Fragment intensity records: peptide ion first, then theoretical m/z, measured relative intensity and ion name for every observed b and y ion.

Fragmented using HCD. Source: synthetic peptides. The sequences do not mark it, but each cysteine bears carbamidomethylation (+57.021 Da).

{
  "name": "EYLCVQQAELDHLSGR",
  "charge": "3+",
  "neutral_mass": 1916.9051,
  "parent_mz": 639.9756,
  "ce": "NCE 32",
  "productMz": [175.119, 232.140, 285.161, 293.113, 319.172, 406.197, 432.257, 499.257, 563.286, 569.315, 627.315, 676.849, 684.342, 756.865, 797.426, 813.407, 926.469, 997.506, 1125.565, 1253.623],
  "h": [292, 169, 200, 862, 446, 92, 354, 308, 308, 1000, 231, 354, 462, 415, 400, 108, 462, 585, 415, 139],
  "assignment": ["y1", "y2", "y5++", "b2", "y3", "b3", "y4", "y9++", "y10++", "y5", "y11++", "y12++", "y6", "y13++", "y7", "y14++", "y8", "y9", "y10", "y11"]
}

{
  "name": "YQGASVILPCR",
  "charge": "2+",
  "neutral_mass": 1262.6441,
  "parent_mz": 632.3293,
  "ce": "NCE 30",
  "productMz": [175.119, 292.129, 349.151, 420.188, 432.202, 507.220, 545.286, 550.798, 606.288, 658.370, 719.372, 757.439, 844.471, 915.508, 972.530, 1100.588],
  "h": [150, 420, 220, 70, 460, 20, 310, 20, 40, 460, 20, 170, 380, 110, 1000, 20],
  "assignment": ["y1", "b2", "b3", "b4", "y3", "b5", "y4", "y10++", "b6", "y5", "b7", "y6", "y7", "y8", "y9", "y10"]
}

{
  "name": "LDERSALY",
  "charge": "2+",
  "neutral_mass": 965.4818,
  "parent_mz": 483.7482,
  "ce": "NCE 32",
  "productMz": [182.081, 229.118, 295.165, 336.669, 514.262, 601.294, 609.336, 672.331, 738.378, 785.415, 853.405],
  "h": [910, 70, 120, 20, 50, 90, 60, 1000, 320, 650, 470],
  "assignment": ["y1", "b2", "y2", "b6++", "b4", "b5", "y5", "b6", "y6", "b7", "y7"]
}

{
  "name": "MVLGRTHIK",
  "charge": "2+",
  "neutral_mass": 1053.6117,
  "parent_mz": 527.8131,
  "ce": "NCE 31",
  "productMz": [147.113, 231.116, 260.197, 398.218, 412.759, 454.760, 462.293, 498.303, 557.323, 658.370, 711.426, 795.429, 824.510, 908.513, 923.578],
  "h": [390, 410, 240, 340, 250, 130, 260, 20, 50, 60, 380, 800, 1000, 290, 210],
  "assignment": ["y1", "b2", "y2", "b7++", "y7++", "b8++", "y8++", "y4", "b5", "b6", "y6", "b7", "y7", "b8", "y8"]
}

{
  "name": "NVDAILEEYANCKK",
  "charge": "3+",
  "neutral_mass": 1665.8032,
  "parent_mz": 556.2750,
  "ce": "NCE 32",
  "productMz": [147.113, 214.119, 275.208, 329.146, 392.195, 400.183, 435.238, 456.716, 521.237, 549.281, 577.779, 620.318, 634.321, 669.840, 727.353, 776.887, 783.382, 912.424, 1041.467, 1118.536, 1154.551, 1267.635],
  "h": [390, 520, 70, 130, 140, 110, 170, 80, 230, 400, 1000, 540, 340, 250, 770, 60, 710, 800, 960, 30, 760, 70],
  "assignment": ["y1", "b2", "y2", "b3", "y6++", "b4", "y3", "y7++", "y8++", "y4", "y9++", "y5", "y10++", "y11++", "y12++", "y13++", "y6", "y7", "y8", "b10", "y9", "y10"]
}

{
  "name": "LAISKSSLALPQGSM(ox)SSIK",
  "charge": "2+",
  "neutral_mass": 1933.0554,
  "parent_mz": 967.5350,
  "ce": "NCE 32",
  "productMz": [147.113, 185.128, 298.213, 385.245, 434.261, 513.340, 581.296, 600.372, 687.404, 725.350, 800.488, 818.932, 871.525, 950.461, 984.609, 1063.545, 1134.582, 1247.666, 1334.698, 1421.730, 1549.825],
  "h": [40, 150, 100, 90, 60, 50, 30, 240, 240, 120, 90, 40, 120, 1000, 220, 210, 260, 50, 140, 200, 50],
  "assignment": ["y1", "b2", "b3", "b4", "y4", "b5", "y5", "b6", "b7", "y7", "b8", "y16++", "b9", "y9", "b10", "y10", "y11", "y12", "y13", "y14", "y15"]
}

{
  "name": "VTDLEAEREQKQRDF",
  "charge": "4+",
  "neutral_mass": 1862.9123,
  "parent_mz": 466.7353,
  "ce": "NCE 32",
  "productMz": [201.123, 283.140, 437.214, 516.930, 553.789, 555.273, 565.273, 588.955, 618.310, 653.829, 693.368, 718.350, 774.892, 832.405],
  "h": [450, 20, 20, 100, 90, 60, 50, 100, 130, 740, 50, 1000, 510, 270],
  "assignment": ["b2", "y4++", "y3", "y12+++", "y8++", "y13+++", "y4", "y14+++", "y9++", "y10++", "y5", "y11++", "y12++", "y13++"]
}

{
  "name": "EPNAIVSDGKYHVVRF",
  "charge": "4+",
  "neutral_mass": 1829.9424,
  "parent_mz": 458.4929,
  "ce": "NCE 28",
  "productMz": [166.086, 322.187, 329.195, 335.859, 374.201, 403.212, 410.727, 412.183, 421.256, 436.235, 473.930, 474.774, 497.609, 503.285, 520.324, 525.267, 535.623, 560.799, 567.974, 604.315, 653.849, 657.383, 710.391, 820.446],
  "h": [30, 30, 10, 80, 20, 160, 30, 40, 80, 260, 70, 20, 40, 210, 70, 40, 30, 220, 10, 1000, 520, 70, 90, 70],
  "assignment": ["y1", "y2", "y5++", "y8+++", "y9+++", "y10+++", "y6++", "b4", "y3", "y11+++", "y12+++", "y7++", "y13+++", "y8++", "y4", "b5", "y14+++", "y9++", "y15+++", "y10++", "y11++", "y5", "y12++", "y6"]
}

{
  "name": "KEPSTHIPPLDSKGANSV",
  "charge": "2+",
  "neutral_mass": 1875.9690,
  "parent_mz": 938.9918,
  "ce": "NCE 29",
  "productMz": [543.277, 575.315, 651.838, 662.347, 680.336, 715.886, 777.374, 779.915, 793.420, 810.423, 836.936, 880.452, 987.526, 1084.563, 1100.610, 1197.647, 1215.637],
  "h": [30, 40, 20, 140, 90, 30, 50, 50, 680, 310, 70, 110, 60, 1000, 30, 60, 40],
  "assignment": ["b5", "y6", "b12++", "y7", "b6", "b13++", "y8", "b15++", "b7", "y16++", "b16++", "b17++", "b9", "y11", "b10", "y12", "b11"]
}

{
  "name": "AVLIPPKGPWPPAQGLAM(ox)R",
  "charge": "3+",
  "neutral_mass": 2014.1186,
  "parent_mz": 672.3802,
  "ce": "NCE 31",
  "productMz": [171.113, 175.119, 284.197, 393.191, 397.281, 430.226, 478.753, 563.297, 648.830, 691.356, 712.877, 761.403, 762.393, 809.930, 859.445, 866.472, 923.014, 956.498, 1059.635, 1239.630, 1296.652],
  "h": [280, 30, 490, 20, 50, 40, 240, 30, 10, 40, 30, 110, 50, 1000, 140, 50, 10, 60, 20, 10, 30],
  "assignment": ["b2", "y1", "b3", "y3", "b4", "y8++", "y9++", "y5", "y12++", "y6", "y13++", "y14++", "y7", "y15++", "y8", "y16++", "y17++", "y9", "b10", "y11", "y12"]
}

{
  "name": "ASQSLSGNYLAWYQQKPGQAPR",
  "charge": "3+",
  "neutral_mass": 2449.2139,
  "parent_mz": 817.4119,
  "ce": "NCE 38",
  "productMz": [159.076, 175.119, 272.172, 287.135, 374.167, 471.267, 528.289, 586.812, 625.342, 679.852, 715.370, 753.437, 881.495, 1009.554, 1172.617, 1358.696, 1429.734, 1542.818],
  "h": [70, 160, 120, 30, 80, 40, 60, 30, 1000, 40, 60, 260, 240, 290, 380, 340, 320, 70],
  "assignment": ["b2", "y1", "y2", "b3", "b4", "y4", "y5", "y10++", "y6", "y11++", "y12++", "y7", "y8", "y9", "y10", "y11", "y12", "y13"]
}

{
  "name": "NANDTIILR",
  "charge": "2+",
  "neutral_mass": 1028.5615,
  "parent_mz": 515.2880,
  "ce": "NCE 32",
  "productMz": [175.119, 186.087, 288.203, 300.130, 401.287, 415.157, 514.371, 516.205, 615.419, 730.446, 844.489, 855.457, 915.526],
  "h": [180, 310, 160, 40, 380, 20, 300, 10, 480, 440, 1000, 40, 90],
  "assignment": ["y1", "b2", "y2", "b3", "y3", "b4", "y4", "b5", "y5", "y6", "y7", "b8", "y8"]
}